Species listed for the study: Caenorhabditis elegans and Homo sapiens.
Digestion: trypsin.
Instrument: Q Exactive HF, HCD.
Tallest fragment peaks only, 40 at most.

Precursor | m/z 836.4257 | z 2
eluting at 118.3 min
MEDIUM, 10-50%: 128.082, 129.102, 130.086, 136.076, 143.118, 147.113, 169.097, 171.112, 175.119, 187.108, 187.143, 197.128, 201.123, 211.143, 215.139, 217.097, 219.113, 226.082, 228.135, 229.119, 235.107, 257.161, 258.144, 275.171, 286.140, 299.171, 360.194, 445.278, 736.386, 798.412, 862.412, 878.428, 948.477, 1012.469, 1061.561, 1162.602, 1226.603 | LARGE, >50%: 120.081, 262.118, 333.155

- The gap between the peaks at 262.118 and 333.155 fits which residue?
  Difference 71.037, in line with alanine (A) (residue mass 71.037).

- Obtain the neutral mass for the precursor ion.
  1670.837 Da = 2 × (m/z − 1.00728).

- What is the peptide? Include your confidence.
  * FNALTLEM[Oxidation]YQGIQK 0.99

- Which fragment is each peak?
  {"120.081": "imm F", "129.102": "y1-H2O", "130.086": "y1-NH3", "136.076": "imm Y", "143.118": "int(GI-CO)", "147.113": "y1", "171.112": "int(GI)", "187.143": "int(LT-CO)", "197.128": "int(LT-H2O)", "215.139": "int(LT)", "257.161": "y2-H2O", "258.144": "y2-NH3", "262.118": "b2", "275.171": "y2", "299.171": "int(NAL)", "333.155": "b3", "445.278": "y4", "736.386": "y6", "948.477": "y8-CH4SO", "1012.469": "y8", "1061.561": "y9-CH4SO", "1162.602": "y10-CH4SO", "1226.603": "y10"}

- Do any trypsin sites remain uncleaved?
  Zero missed sites.